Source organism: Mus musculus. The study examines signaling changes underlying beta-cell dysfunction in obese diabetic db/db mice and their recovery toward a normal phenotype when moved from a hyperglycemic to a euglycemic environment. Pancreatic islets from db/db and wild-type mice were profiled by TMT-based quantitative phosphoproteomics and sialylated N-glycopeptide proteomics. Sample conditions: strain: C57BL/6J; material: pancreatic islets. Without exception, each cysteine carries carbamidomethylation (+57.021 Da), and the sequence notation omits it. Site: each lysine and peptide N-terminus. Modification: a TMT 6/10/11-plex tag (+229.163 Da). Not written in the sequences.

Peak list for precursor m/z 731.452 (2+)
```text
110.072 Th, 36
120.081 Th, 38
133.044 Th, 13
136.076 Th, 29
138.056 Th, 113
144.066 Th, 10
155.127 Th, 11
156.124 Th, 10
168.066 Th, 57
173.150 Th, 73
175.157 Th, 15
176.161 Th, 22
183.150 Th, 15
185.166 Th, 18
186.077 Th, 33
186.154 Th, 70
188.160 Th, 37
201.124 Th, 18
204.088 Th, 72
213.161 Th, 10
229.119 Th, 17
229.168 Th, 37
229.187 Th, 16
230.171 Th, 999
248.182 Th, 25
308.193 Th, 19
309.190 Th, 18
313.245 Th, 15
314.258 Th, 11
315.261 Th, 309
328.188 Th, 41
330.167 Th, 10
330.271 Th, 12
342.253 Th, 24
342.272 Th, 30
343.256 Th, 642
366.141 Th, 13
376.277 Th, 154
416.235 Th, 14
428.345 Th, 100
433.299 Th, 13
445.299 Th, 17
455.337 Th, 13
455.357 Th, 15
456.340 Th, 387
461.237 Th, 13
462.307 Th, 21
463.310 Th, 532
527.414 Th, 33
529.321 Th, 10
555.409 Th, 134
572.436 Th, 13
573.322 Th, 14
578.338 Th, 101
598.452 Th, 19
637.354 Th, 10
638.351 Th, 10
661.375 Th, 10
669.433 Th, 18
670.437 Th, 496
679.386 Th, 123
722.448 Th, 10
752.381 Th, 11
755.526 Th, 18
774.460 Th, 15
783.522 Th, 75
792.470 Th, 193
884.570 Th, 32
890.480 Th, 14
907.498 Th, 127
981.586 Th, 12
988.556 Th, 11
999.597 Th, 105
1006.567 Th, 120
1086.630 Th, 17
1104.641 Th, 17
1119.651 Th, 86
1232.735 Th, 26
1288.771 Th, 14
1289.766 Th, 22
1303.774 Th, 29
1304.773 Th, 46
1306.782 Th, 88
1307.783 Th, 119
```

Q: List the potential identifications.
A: LLVDQ(deam)MRK - 0.99

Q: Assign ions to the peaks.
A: y1+ (376.277); y4+ (792.470); y5+ (907.498); y6+ (1006.567); y7+ (1119.651); b1+ (343.256); b2+ (456.340); b3+ (555.409); b4+ (670.437); b7+ (1086.630); y4-H2O+ (774.460); y5-NH3+ (890.480); y6-H2O+ (988.556); a1+ (315.261); a2+ (428.345); a3+ (527.414); p-H2O++ (722.448); internal-LV-CO (185.166); internal-LV (213.161); internal-LVD (328.188); cleaved tag (230.171)

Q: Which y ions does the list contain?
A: y1, y4, y5, y6 and y7.

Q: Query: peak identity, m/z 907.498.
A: m/z: 907.498 | Ion: y5+ | Description: the last 5 residues (DQMRK), charge 1+

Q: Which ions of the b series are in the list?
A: b1, b2, b3, b4 and b7.